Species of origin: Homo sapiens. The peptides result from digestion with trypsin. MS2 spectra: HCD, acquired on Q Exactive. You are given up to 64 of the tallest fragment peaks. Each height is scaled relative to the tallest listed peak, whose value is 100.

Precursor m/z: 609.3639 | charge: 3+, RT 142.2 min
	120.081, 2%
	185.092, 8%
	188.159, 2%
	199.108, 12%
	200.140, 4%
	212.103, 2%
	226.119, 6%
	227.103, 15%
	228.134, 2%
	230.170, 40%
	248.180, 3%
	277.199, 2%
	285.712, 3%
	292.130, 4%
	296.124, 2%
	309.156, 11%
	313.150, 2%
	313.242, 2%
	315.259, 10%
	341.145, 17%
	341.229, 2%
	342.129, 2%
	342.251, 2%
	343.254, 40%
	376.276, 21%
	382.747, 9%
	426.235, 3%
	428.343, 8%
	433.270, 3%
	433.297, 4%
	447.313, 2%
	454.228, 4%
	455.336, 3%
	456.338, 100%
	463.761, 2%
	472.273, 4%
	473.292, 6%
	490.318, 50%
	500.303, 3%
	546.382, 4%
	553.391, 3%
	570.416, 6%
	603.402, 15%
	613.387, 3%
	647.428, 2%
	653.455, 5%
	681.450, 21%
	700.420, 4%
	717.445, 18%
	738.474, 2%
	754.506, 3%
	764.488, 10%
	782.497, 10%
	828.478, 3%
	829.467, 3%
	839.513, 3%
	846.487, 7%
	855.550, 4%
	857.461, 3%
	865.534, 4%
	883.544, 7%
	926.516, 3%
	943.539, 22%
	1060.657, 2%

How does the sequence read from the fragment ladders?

The precursor ion (m/z 609.3639, charge 3+) has a neutral mass of 1825.070 Da.

In the y series, reading runs from the C-terminus and begins at water plus a proton (19.018):
y1 376.276: +357.258 = K(+229.16)
y2 490.318: +114.042 = N
y3 603.402: +113.084 = L/I
y4 717.445: +114.043 = N
y5 846.487: +129.042 = E
y6 943.539: +97.052 = P
MH+ exceeds the last y ion by 882.54, corresponding to a gap of unknown composition

b series (read from the N-terminus; start 1.007, a proton):
b1 343.254: +342.247 = L/I with the terminal +229.16
b2 456.338: +113.084 = L/I
b3 553.391: +97.053 = P
b4 681.450: +128.059 = Q
b5 782.497: +101.047 = T
b6 883.544: +101.047 = T

It matches [+229.1629]-LLPQTTPENINK[+229.1629], which is 1825.071 Da by calculation. The mass differences alone cannot distinguish L from I.

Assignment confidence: 99%
Marked peaks:
m/z 456.338: b2+
m/z 490.318: y2+
m/z 343.254: b1+
m/z 230.170: intact tag
m/z 943.539: y6+
m/z 681.450: b4+
m/z 376.276: y1+
m/z 717.445: y4+
m/z 341.145: internal PEN
m/z 603.402: y3+
m/z 227.103: internal PE
m/z 199.108: internal TP
m/z 764.488: b5-H2O+
m/z 315.259: a1+
m/z 782.497: b5+
m/z 428.343: a2+
m/z 846.487: y5+
m/z 883.544: b6+
m/z 473.292: y2-NH3+
m/z 226.119: internal PQ
m/z 653.455: a4+
m/z 472.273: y6++
m/z 855.550: a6+
m/z 200.140: internal NI-CO
m/z 700.420: y4-NH3+
m/z 865.534: b6-H2O+
m/z 454.228: internal PENI
m/z 553.391: b3+
m/z 754.506: a5+
m/z 926.516: y6-NH3+
m/z 829.467: y5-NH3+
m/z 828.478: y5-H2O+
m/z 463.761: y6-NH3++
m/z 228.134: internal NI